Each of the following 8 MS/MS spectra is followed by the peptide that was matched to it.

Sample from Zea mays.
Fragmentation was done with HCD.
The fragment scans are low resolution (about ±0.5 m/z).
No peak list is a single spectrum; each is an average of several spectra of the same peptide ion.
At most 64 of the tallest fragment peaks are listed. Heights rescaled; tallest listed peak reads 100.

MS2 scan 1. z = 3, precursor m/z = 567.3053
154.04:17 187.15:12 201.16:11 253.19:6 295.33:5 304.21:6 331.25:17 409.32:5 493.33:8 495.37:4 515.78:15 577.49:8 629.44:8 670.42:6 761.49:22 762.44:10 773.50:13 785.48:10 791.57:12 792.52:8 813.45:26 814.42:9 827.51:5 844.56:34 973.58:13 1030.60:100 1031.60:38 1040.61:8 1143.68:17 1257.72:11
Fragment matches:
1030.60	y9
1031.60	y9 13C
844.56	y7
331.25	y3
1143.68	y10
515.78	y9 2+
973.58	y8
201.16	y2-NH3
1257.72	y11
629.44	y11 2+
670.42	b6
827.51	y7-NH3
495.37	y13 3+
Best candidate: SELLNIGEYNVHLAK (probable, 90%)

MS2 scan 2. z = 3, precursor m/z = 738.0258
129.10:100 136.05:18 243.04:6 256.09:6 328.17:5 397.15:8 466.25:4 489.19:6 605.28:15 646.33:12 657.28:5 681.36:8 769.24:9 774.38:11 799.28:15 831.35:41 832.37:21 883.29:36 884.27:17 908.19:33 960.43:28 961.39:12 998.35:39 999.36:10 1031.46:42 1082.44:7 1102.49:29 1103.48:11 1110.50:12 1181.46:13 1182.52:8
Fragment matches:
129.10	a1
1031.46	y9
831.35	y7
883.29	b7
1102.49	y10
960.43	y8
832.37	y7 13C
136.05	imm(Y)
884.27	b7 13C
605.28	b5
1181.46	b10
1110.50	b9
961.39	y8 13C
1103.48	y10 13C
774.38	y6
1182.52	b10 13C
1082.44	a9
256.09	b2
657.28	y12-NH3 2+
Best candidate: RVEGYYDNLAAEGELDNKR (probable, 90%)

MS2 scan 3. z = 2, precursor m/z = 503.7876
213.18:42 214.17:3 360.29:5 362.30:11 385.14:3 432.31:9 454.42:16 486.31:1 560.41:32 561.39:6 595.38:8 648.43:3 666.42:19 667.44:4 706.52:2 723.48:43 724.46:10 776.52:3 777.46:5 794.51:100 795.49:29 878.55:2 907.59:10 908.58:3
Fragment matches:
794.51	y7
723.48	y6
213.18	b2
560.41	y5
795.49	y7 13C
454.42	y8 2+
362.30	y6 2+
724.46	y6 13C
907.59	y8
561.39	y5 13C
777.46	y7-NH3
360.29	y3
908.58	y8 13C
776.52	y7-H2O
706.52	y6-NH3
Best candidate: VLAYEAGRK (confident, 99%)

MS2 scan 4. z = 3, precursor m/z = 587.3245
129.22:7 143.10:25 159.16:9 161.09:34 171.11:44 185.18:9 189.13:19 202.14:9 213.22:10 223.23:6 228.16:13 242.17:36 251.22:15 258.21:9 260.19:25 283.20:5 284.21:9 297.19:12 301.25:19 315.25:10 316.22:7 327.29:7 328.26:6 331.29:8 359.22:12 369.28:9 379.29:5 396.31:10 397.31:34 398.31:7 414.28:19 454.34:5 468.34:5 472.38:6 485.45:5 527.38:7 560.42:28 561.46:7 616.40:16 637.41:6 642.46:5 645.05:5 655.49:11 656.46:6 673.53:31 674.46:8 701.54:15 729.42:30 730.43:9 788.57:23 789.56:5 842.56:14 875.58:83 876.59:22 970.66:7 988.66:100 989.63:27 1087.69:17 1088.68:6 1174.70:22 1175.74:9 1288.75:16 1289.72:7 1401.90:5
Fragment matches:
988.66	y8
875.58	y7
171.11	b2-H2O
242.17	b3-H2O or y2-H2O
397.31	y3
161.09	a2
673.53	y5
560.42	y4
989.63	y8 13C
260.19	b3 or y2
788.57	y6
876.59	y7 13C
1174.70	y10
189.13	b2
1087.69	y9 or b11
1288.75	y11
701.54	y12 2+
359.22	b4
655.49	y5-H2O or b7-H2O
1175.74	y10 13C
331.29	a4
674.46	y5 13C
129.22	y1-H2O
970.66	y8-H2O
398.31	y3 13C
1289.72	y11 13C
561.46	y4 13C
472.38	b5
454.34	b5-H2O
645.05	y11 2+
789.56	y6 13C
379.29	y3-H2O
1401.90	y12
468.34	y12 3+
Best candidate: TSAVLNSVLSDIYHLK (confident, 98%)

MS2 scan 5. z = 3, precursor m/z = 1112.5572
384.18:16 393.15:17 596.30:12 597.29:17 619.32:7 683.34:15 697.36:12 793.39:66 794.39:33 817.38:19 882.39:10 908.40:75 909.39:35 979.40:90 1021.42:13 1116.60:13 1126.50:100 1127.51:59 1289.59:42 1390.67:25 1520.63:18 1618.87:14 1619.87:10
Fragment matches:
1126.50	y10
979.40	y9
908.40	y8
793.39	y7
1127.51	y10 13C
1289.59	y11
909.39	y8 13C
794.39	y7 13C
1390.67	y12
817.38	b8-H2O
597.29	y5
393.15	b4
1618.87	y14
1021.42	b10
1116.60	b11-H2O
1619.87	y14 13C
Best candidate: SAAYAELESVLSGLNVLVETYFADVPAESYK (probable, 90%)

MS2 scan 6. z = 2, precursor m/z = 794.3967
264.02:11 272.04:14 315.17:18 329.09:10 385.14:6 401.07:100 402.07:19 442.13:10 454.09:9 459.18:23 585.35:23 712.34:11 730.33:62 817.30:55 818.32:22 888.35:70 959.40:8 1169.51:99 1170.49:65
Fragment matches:
401.07	b4-H2O
1169.51	y12
888.35	y9
1170.49	y12 13C
730.33	y7
817.30	y8
585.35	y12 2+
818.32	y8 13C
402.07	b4-H2O 13C
712.34	y7-H2O
329.09	y3-NH3
Best candidate: (+42.01)-SSTTPAIASPASEQAK (probable, 90%)

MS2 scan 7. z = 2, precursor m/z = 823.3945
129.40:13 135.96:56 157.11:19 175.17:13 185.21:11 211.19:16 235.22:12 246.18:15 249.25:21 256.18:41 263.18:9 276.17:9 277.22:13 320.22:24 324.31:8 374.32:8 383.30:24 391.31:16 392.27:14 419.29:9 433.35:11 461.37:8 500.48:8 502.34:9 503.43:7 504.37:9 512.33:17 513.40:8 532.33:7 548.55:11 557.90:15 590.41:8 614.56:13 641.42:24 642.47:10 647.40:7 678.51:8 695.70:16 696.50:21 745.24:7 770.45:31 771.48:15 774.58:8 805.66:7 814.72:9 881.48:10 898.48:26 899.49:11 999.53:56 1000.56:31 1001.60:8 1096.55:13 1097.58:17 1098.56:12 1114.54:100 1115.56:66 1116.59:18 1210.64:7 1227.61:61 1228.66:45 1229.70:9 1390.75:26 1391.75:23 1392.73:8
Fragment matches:
1114.54	y9
1115.56	y9 13C
1227.61	y10
135.96	imm(Y)
999.53	y8
1228.66	y10 13C
256.18	b3
1000.56	y8 13C
770.45	y6
1390.75	y11
898.48	y7
383.30	y3
641.42	y5
1391.75	y11 13C
157.11	b2
1097.58	y9-NH3
512.33	y4
391.31	a4
246.18	y2
557.90	y9 2+
771.48	y6 13C
175.17	y1
614.56	y10 2+
1096.55	y9-H2O
1098.56	y9-NH3 13C
899.49	y7 13C
881.48	y7-NH3
642.47	y5 13C
814.72	parent-H2O 2+
419.29	b4
504.37	a5
500.48	y8 2+
1210.64	y10-NH3
647.40	b6
532.33	b5
Best candidate: VGVYLDTQEEEHAR (confident, 99%)

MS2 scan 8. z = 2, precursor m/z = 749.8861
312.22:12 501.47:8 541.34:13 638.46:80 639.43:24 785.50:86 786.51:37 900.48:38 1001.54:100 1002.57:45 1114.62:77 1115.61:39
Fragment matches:
1001.54	y9
785.50	y7
638.46	y6
1114.62	y10
1002.57	y9 13C
1115.61	y10 13C
900.48	y8
786.51	y7 13C
639.43	y6 13C
541.34	y5
312.22	y2
501.47	y9 2+
Best candidate: VDGIITDFPGTAHR (confident, 99%)